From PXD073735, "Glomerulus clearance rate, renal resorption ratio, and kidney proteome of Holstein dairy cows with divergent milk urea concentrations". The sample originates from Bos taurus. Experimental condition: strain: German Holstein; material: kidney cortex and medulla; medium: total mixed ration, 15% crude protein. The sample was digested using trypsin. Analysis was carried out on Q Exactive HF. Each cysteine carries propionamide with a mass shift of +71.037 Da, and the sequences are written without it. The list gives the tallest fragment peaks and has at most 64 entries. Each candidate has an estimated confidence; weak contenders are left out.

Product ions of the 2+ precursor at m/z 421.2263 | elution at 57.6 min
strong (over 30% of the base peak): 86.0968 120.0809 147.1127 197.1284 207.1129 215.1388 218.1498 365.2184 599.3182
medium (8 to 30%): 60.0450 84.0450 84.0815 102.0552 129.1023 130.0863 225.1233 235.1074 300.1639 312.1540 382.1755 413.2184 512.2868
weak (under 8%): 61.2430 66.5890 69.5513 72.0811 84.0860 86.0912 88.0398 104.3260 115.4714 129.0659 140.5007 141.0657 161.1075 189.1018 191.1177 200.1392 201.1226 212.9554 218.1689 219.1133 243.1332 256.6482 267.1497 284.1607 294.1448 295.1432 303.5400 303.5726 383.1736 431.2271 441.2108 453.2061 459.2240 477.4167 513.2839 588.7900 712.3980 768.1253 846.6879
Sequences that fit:
* ELSFFAK [firm]
Chemical formula: C41H60N8O11 | Calculated monoisotopic mass: 840.4382 Da | Explained intensity: 77% | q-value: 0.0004 | Taxon: Bos taurus
Ion assignments: 60.05 (imm(S)), 84.05 (imm(E-H2O)), 84.08 (imm(K-NH3)), 86.10 (imm(L/I)), 102.06 (a1), 120.08 (imm(F)), 129.10 (y1-H2O), 130.09 (y1-NH3), 147.11 (y1), 191.12 (internal FA-CO), 200.14 (y2-H2O), 201.12 (y2-NH3), 207.11 (internal SF-CO), 215.14 (a2), 218.15 (y2), 219.11 (internal FA), 225.12 (b2-H2O), 235.11 (internal SF), 243.13 (b2), 256.65 (y4^2+), 267.15 (internal FF-CO), 295.14 (internal FF), 300.16 (y5^2+), 312.15 (b3-H2O), 365.22 (y3), 382.18 (internal SFF), 459.22 (b4-H2O), 512.29 (y4), 599.32 (y5), 712.40 (y6)